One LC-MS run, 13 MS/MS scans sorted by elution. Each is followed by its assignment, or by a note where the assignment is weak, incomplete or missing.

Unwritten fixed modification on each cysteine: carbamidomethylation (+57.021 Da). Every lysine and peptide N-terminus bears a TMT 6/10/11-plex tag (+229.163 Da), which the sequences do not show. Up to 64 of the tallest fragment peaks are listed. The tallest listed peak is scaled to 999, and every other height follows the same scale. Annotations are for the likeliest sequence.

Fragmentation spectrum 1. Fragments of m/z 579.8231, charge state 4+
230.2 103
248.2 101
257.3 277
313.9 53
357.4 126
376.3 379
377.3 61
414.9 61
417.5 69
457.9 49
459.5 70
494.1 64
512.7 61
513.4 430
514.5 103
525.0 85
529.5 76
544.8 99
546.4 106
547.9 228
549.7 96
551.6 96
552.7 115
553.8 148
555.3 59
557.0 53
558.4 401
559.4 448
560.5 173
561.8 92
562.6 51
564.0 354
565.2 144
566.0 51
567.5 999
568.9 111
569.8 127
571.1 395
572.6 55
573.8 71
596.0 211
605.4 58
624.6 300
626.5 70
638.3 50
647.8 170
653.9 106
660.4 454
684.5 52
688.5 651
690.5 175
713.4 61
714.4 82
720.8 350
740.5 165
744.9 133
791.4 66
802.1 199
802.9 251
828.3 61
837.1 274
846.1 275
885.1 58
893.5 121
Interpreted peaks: y1 +K (376.3), y2 +H (513.4), y2^2 (257.3), y3 +L (626.5), y3^2 (313.9), y4 +S (713.4), y4^2 (357.4), y8^2 (624.6), y9^2 +M (690.5), y11^3 +FR (561.8), b11^2 (802.9), b12^2 +S (846.1), b12-18^2 (837.1), b13-18^2 (893.5), y1 13C (377.3), y2 13C (514.5)
Putative IDs:
#1 ETSSFRMRHLQ[+0.9840]SLHK 0.65
#2 ETSSFRMRHLQSLHK isolated at M+1 0.15
#3 other 0.20
Deamidation and a 13C precursor both add about 1 Da.

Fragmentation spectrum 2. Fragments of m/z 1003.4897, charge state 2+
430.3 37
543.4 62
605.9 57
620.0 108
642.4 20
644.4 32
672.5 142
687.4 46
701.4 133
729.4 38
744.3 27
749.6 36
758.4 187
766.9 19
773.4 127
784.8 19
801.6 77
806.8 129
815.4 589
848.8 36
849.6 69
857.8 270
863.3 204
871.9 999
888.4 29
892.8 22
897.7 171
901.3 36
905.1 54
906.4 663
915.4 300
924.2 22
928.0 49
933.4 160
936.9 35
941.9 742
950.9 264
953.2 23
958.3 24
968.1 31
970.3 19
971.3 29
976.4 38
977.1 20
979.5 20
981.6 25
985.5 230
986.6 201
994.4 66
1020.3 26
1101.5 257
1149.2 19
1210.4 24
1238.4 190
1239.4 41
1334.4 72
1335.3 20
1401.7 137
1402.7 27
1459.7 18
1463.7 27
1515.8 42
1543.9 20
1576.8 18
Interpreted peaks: y9 (1020.3), y13 (1463.7), b2 +SL (430.3), b3 +L (543.4), b4 +E (672.5), b5 +G (729.4), b6 +Q (857.8), b8 +ED (1101.5), b9 +H (1238.4), b9^2 (620.0), b10 +Y (1401.7), b11 +N (1515.8), b11^2 (758.4), b12^2 +N (815.4), b13^2 +L (871.9), b14^2 +S (915.4), b15^2 +A (950.9), y8-17 (888.4), b14-18^2 (906.4), b15-18^2 (941.9), a4 (644.4), a5 or b10^2 (701.4), b9 13C (1239.4), b10 13C (1402.7)
Putative IDs:
#1 SLLEGQEDHYNNLSAS 0.99
Chemical formula: C82[13C]4H133N22[15N]O32
Error: +2.8 ppm
Source protein: Keratin, type I cytoskeletal 19 (KRT19, P08727)
Cleavage: one end was not made by the enzyme
Residues the ladder does not order: S1-L2

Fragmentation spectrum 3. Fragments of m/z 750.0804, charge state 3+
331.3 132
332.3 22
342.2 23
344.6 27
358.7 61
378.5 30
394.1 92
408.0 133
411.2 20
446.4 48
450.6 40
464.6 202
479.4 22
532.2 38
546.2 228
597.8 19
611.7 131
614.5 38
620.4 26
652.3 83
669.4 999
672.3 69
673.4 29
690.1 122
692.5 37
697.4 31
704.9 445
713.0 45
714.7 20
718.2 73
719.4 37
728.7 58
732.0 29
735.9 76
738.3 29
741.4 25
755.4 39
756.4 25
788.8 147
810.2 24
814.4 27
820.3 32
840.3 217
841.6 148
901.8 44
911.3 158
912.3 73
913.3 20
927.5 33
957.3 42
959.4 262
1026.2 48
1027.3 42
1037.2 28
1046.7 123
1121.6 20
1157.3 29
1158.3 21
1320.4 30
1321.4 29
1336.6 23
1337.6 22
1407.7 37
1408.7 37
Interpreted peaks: y3 +GVR (331.3), y6 +PEN[+0.9840] (672.3), y8 +PA (840.3), y9 +A (911.3), y12 +YMD (1320.4), b3 +KQV (814.4), b3^2 (408.0), b4 +I (927.5), b4^2 (464.6), b5^2 +Y (546.2), b6^2 +M (611.7), b7 +D (1336.6), b7^2 (669.4), b8 +A (1407.7), b8^2 (704.9), b10^2 +PA (788.8), b13^2 +PEN[+0.9840] (959.4), b15^2 +GV (1037.2), b2-18 (697.4), y6 13C (673.4), y9 13C (912.3), y12 13C (1321.4), b7 13C (1337.6), b8 13C (1408.7)
Putative IDs:
#1 KQVIYMDAPAPEN[+0.9840]GVR isolated at M+1 0.80
#2 other 0.20

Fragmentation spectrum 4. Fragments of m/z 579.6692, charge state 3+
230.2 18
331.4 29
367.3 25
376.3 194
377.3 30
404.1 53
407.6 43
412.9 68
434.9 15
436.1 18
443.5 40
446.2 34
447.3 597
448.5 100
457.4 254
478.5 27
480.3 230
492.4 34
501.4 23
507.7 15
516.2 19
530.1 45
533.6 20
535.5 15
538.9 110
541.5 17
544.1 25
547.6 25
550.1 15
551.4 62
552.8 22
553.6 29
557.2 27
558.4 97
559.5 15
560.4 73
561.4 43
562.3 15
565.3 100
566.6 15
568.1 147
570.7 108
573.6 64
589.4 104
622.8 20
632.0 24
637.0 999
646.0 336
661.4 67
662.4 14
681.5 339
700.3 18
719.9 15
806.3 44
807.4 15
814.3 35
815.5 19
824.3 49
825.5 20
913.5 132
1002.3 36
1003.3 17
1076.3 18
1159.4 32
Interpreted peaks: y1 +K (376.3), y2 +A (447.3), y3 +I (560.4), y4 +T (661.4), y4^2 (331.4), y5^2 +Y (412.9), b5 (814.3), b5^2 (407.6), b6 +V (913.5), b6^2 (457.4), b7^2 +Y (538.9), b8^2 +T (589.4), b9^2 +I (646.0), b10^2 +A (681.5), b9-18^2 (637.0), a3 (558.4), y1 13C (377.3), y2 13C (448.5), y4 13C (662.4), b5 13C (815.5)
Putative IDs:
#1 LQN[+0.9840]NNVYTIAK 0.40
#2 LQNN[+0.9840]NVYTIAK 0.40
#3 LQ[+0.9840]NNNVYTIAK 0.10
#4 LQNNN[+0.9840]VYTIAK 0.05
Same sequence; the site is what is uncertain.
Source protein: AP-2 complex subunit beta (AP2B1, P63010)

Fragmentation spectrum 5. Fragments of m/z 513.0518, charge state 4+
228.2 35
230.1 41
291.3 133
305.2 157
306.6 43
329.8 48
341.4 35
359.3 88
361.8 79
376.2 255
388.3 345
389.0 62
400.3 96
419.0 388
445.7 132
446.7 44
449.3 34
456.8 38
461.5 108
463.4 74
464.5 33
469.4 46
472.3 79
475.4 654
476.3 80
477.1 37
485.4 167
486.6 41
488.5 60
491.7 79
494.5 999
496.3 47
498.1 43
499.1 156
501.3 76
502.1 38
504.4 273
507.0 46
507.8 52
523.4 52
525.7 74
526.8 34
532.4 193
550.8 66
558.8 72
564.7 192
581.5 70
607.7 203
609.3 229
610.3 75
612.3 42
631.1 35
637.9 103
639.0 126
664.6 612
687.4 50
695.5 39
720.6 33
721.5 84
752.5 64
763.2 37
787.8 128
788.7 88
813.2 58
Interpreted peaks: y4^2 (388.3), y5^2 +N[+0.9840] (445.7), y6^2 +P (494.5), y7^2 +I (550.8), y8^2 +L (607.7), y9^2 +N (664.6), y12^3 +LHI (564.7), b1 +E (359.3), b2 +L (472.3), b3 +H (609.3), b3^2 (305.2), b5^2 +IN (419.0), b6^2 +L (475.4), b9^2 +IPN[+0.9840] (637.9), y6-18^2 (485.4), b3 13C (610.3)
Putative IDs:
#1 ELHINLIPN[+0.9840]KQDR 0.90
Chemical formula: C85[13C]8H155N23[15N]2O26
Error: -0.2 ppm
Source protein: Heat shock protein HSP 90-alpha (HSP90AA1, P07900)
Residues the ladder does not order: K10-R13

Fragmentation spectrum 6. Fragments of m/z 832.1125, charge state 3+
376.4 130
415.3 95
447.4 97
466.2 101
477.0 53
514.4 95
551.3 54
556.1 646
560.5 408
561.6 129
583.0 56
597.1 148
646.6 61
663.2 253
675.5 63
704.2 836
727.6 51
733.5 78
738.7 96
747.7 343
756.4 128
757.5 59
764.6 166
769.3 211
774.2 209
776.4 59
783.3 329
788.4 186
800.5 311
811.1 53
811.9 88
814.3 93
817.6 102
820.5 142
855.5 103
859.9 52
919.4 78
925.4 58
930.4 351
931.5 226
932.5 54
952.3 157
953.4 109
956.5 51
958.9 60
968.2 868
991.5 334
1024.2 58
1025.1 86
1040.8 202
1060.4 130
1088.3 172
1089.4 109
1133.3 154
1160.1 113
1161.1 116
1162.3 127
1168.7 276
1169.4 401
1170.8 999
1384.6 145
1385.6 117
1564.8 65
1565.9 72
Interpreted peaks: y1 +K (376.4), y2 +A (447.4), y3 +L (560.5), y4 +D (675.5), y5 +T (776.4), y7 +PG (930.4), y11^2 (663.2), y12^2 +E (727.6), y14^2 +SV (820.5), y18^2 (991.5), y19^2 +V (1040.8), b2 +GQ (415.3), b3 +V (514.4), b6 +GGQ (756.4), b7 +V (855.5), b10 +SVE (1170.8), b12^2 +VD[+21.9819] (704.2), b13^2 +S (747.7), b14 +A (1564.8), b14^2 (783.3), b16^2 +PG (859.9), b18^2 +TD (968.2), b20^2 +LA (1060.4), b18-18^2 (958.9), y3 13C (561.6), b6 13C (757.5), y7 13C (931.5), b14 13C (1565.9)
Putative IDs:
#1 GQVGGQVSVEVDSAPGTDLAK and a sodium ion in place of a proton (+21.982 Da), position not fixed by the fragments 0.90
Source protein: Keratin, type I cytoskeletal 19 (KRT19, P08727)

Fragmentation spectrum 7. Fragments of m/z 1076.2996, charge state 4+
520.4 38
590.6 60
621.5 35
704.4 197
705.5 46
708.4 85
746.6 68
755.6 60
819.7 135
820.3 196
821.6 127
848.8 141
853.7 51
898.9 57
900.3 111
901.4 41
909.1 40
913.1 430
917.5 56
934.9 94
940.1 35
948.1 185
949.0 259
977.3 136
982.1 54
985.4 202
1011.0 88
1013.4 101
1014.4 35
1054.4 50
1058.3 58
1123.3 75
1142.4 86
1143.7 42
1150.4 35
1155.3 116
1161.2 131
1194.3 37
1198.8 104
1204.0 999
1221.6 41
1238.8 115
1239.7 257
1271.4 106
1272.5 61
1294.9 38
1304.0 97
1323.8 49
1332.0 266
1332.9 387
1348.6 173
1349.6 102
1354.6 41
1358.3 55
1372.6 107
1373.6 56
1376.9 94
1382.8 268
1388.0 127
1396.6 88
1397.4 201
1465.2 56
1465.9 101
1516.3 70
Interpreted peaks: y3 +SGK (520.4), y4 +T (621.5), y5 +S (708.4), y9 (1150.4), y11 +PT (1348.6), y14^2 +EQK (982.1), y17^2 +GCE (1155.3), y18^2 +P (1204.0), y20^2 +EA (1304.0), y21^2 +G (1332.0), y22^2 +E (1396.6), y23^2 +H (1465.2), y23^3 (977.3), y24^3 +T (1011.0), b5 (704.4), b7 +PV (900.3), b8 +L (1013.4), b9 +E (1142.4), b10 +E (1271.4), b11 +T (1372.6), b13^2 +HE (819.7), b14^2 +G (848.8), b15^2 +E (913.1), b29^3 (1198.8), b11-18 (1354.6), b23^3 or a8 (985.4), b5 13C (705.5), b7 13C (901.4), b8 13C (1014.4), b10 13C (1272.5), y11 13C (1349.6), b11 13C (1373.6)
Putative IDs:
#1 SSSVNPVLEETHEGEAPGCEEQKPTSEILSTSGK isolated at M+1 0.85
#2 other 0.15
Chemical formula: C173[13C]12H301N44[15N]3O67S
Source protein: Thiamine transporter 2 (SLC19A3, Q9BZV2)
Residues the ladder does not order: S1-N5, P6-V7, G18-E20, E21-K23, P24-T25, S26-L29, S32-K34

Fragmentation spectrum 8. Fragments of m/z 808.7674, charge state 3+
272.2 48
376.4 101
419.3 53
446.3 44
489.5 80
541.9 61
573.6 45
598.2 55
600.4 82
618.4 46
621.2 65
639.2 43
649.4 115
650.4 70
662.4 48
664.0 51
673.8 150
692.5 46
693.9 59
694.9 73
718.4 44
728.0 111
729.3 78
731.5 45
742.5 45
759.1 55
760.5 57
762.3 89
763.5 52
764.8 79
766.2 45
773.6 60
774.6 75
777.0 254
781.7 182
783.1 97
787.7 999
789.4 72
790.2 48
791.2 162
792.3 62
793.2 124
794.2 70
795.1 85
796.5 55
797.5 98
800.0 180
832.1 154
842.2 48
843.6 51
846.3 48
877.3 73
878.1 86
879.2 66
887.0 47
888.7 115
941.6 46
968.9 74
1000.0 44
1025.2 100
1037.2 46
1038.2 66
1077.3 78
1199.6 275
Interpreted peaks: y1 +K (376.4), y2 +L (489.5), y3 +C (649.4), y4 +L (762.3), y11^2 (789.4), b10^2 (693.9), y4 13C (763.5)
Putative IDs:
#1 RAM[+15.9949]EIPTTIQCDLCLK isolated at M+1 0.85
#2 other 0.15
Chemical formula: C97[13C]8H181N25[15N]2O31S3
Source protein: ATPase MORC2 (MORC2, Q9Y6X9)
Residues the ladder does not order: R1-I5, P6-Q10, C11-D12

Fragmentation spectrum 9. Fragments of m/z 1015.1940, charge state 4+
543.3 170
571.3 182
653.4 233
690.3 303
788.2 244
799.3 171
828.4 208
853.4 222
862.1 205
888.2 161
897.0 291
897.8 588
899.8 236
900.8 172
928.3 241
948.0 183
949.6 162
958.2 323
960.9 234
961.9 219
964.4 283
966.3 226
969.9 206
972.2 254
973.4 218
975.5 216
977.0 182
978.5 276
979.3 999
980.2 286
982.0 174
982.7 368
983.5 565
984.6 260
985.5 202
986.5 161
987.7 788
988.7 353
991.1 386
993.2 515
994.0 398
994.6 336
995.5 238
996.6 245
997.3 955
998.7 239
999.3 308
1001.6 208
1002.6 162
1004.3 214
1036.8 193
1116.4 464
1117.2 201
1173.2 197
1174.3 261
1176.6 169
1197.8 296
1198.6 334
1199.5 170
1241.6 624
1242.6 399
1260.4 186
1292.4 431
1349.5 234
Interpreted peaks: y13^2 (979.3), y14^2 +D (1036.8), y15^2 +C (1116.4), y16^3 +Y (799.3), y17^2 +S (1241.6), y17^3 (828.4), y18^2 +T (1292.4), y19^2 +N (1349.5), b3 +EAI (543.3), b4 +F (690.3), b5 +Y (853.4), b13^2 (993.2), b17^2 (1260.4)
Putative IDs:
#1 EAIFYCCWNTSYCDYPCQQAHWPEHM[+15.9949]K isolated at M+2 0.55
#2 EAIFYCCWNTSYCDYPCQQ[+0.9840]AHWPEHM[+15.9949]K isolated at M+1 0.10
#3 EAIFYCCWNTSYCDYPCQ[+0.9840]QAHWPEHM[+15.9949]K isolated at M+1 0.10
#4 other 0.25
Deamidation and a 13C precursor both add about 1 Da.

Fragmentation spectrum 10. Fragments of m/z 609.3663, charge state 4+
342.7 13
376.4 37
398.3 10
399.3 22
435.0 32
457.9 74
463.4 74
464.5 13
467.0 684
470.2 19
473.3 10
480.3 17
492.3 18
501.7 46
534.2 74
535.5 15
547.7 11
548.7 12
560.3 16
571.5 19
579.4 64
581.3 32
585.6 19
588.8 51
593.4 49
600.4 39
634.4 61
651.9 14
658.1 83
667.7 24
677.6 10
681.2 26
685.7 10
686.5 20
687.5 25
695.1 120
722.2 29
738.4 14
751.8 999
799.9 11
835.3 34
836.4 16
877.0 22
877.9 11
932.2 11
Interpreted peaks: y3 +ASK (534.2), y4 +M[+15.9949] (681.2), y6 +PG (835.3), y7^2 +P (467.0), b8^2 (695.1), b9^2 +L (751.8), b12^2 +PPG (877.0), y6 13C (836.4)
Putative IDs:
#1 KPELVISYLPPGM[+15.9949]ASK isolated at M+1 0.85
#2 KPELVISYLPP[+15.9949]GMASK isolated at M+1 0.15
Same sequence; the site is what is uncertain.
Chemical formula: C104[13C]12H192N21[15N]3O29S
Source protein: General transcription factor II-I (GTF2I, P78347)
Residues the ladder does not order: K1-Y8, P11-G12, A14-K16

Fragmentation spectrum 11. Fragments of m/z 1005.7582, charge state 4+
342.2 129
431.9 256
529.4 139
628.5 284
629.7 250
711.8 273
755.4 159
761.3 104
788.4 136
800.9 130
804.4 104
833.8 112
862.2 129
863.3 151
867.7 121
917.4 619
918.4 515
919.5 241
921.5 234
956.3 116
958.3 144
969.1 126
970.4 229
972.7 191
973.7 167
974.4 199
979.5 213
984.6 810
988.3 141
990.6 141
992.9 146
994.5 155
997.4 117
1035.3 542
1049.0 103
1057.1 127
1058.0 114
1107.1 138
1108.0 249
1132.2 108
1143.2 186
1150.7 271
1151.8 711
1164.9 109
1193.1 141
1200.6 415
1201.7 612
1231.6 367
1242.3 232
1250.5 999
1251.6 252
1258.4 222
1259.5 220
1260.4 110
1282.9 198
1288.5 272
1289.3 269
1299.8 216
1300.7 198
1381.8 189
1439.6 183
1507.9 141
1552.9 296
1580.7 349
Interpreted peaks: y6 (761.3), y7 +T (862.2), y15^2 (992.9), y16^2 +E (1057.1), y19^2 +VST (1200.6), y19^3 (800.9), y20^2 +V (1250.5), y20^3 (833.8), b3 +VTV (529.4), b4 +V (628.5), b5 +C (788.4), b6 +E (917.4), b9 +PED (1258.4), y7^2 or y3 (431.9), y21^2 or b21^2 (1299.8), b9 13C (1259.5)
Putative IDs:
#1 VTVVCEPEDYVVVSTEMQSSESKDTSLETRR isolated at M+1 0.80
#2 VTVVCEPEDYVVVSTEMQ[+0.9840]SSESKDTSLETRR 0.05
#3 other 0.15
Deamidation and a 13C precursor both add about 1 Da.
Source protein: Bifunctional purine biosynthesis protein ATIC (ATIC, P31939)

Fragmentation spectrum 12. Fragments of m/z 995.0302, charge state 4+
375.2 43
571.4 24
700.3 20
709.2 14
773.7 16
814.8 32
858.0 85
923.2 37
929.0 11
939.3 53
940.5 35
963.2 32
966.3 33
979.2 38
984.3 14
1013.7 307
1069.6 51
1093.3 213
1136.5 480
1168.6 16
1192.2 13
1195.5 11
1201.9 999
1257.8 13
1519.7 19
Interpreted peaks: y4 (375.2), y6 +PV (571.4), y7 +E (700.3), y10 +PAA (939.3), b18^3 (814.8), b19^3 +E (858.0), b21^3 +PV (923.2), b24^3 +EAA (1013.7), b26^3 +PA (1069.6), b27^3 +A (1093.3), y10 13C (940.5)
Putative IDs:
#1 VLVHPPQDGEDEPTLVQKEPVEAAPAAEPVPAST isolated at M+1 0.85
#2 other 0.15
Chemical formula: C171[13C]8H285N41[15N]2O58
Source protein: ATP-dependent Clp protease proteolytic subunit, mitochondrial (CLPP, Q16740)
Residues the ladder does not order: V1-K18, P20-V21, E22-A24, P25-A26, P29-V30, P31-T34

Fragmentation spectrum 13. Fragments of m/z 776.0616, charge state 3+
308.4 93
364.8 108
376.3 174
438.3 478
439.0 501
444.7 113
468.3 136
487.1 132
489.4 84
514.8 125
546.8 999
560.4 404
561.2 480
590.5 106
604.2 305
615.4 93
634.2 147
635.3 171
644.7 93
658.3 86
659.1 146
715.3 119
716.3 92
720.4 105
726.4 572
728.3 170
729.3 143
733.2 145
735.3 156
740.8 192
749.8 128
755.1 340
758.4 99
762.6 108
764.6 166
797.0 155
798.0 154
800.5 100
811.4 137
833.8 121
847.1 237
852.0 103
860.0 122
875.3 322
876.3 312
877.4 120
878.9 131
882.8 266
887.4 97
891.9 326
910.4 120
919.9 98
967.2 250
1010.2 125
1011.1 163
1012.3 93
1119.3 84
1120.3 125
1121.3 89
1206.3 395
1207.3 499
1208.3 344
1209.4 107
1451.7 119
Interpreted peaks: y5 (634.2), y6 +V (733.2), y10 (1207.3), y10^2 (604.2), y12^2 +PF (726.4), b3 +THF (615.4), b4 +L (728.3), b4^2 (364.8), b5^2 +M[+15.9949] (438.3), b7 +PF (1119.3), b7^2 (560.4), b9^2 +PV (658.3), b12^2 +N[+0.9840]YV (847.1), y9-18^2 (546.8), b5 or b13^2 (875.3), y8 or b15-18^2 (1011.1), y10 13C (1208.3)
Putative IDs:
#1 THFLM[+15.9949]PFPVN[+0.9840]YVGECIR 0.60
#2 THFLM[+15.9949]PFPVNYVGECIR isolated at M+1 0.15
#3 other 0.25
Deamidation and a 13C precursor both add about 1 Da.

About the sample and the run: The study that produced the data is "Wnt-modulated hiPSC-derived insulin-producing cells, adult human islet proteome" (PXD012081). The sample derives from Homo sapiens. Sample details: run type: fraction series; material: hiPSC-derived pancreatic endocrine cells and adult pancreatic islets (mixed in TMT pool); extract: basic pH reversed-phase peptide fraction. The proteins were cleaved with trypsin. How were the spectra acquired? On Orbitrap Fusion, using CID. MS2 resolution: low (0.5 m/z tolerance).